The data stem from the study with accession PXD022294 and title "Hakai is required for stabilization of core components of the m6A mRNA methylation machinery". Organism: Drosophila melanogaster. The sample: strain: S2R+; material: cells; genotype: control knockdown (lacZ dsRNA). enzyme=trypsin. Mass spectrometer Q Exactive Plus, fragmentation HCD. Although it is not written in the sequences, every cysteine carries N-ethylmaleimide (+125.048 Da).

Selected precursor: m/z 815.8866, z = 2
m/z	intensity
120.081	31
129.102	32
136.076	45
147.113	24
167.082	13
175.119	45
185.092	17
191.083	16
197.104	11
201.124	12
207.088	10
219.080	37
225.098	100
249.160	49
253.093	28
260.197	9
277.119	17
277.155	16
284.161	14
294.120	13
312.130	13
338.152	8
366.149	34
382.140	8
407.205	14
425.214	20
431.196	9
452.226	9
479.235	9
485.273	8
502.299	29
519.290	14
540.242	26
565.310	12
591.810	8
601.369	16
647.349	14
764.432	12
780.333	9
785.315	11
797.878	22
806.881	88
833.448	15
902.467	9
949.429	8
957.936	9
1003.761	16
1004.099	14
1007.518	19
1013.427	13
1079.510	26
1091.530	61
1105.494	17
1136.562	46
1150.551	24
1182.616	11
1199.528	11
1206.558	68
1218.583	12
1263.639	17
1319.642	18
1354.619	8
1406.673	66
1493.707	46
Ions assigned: 225.098 [b2] | 806.881 [precursor-H2O++] | 1206.558 [y9] | 1406.673 [y11] | 1091.530 [y8] | 1493.707 [y12] | 136.076 [imm Y] | 175.119 [y1] | 540.242 [b5] | 425.214 [b4] | 1319.642 [y10] | 407.205 [b4-H2O] | 312.130 [b3] | 294.120 [b3-H2O] | 565.310 [y4] | 201.124 [internal SL] | 197.104 [a2] | 207.088 [b2-H2O] | 452.226 [y3]
Best match: HSSLN[Deamidated]GCQIINYR
Confidence in the match: 99%
Molecular formula: C69H107N21O23S; Calculated monoisotopic mass: 1629.7569 Da; Matched intensity: 46%; Bond coverage: 8 of 12; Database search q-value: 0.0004; Taxon: Drosophila melanogaster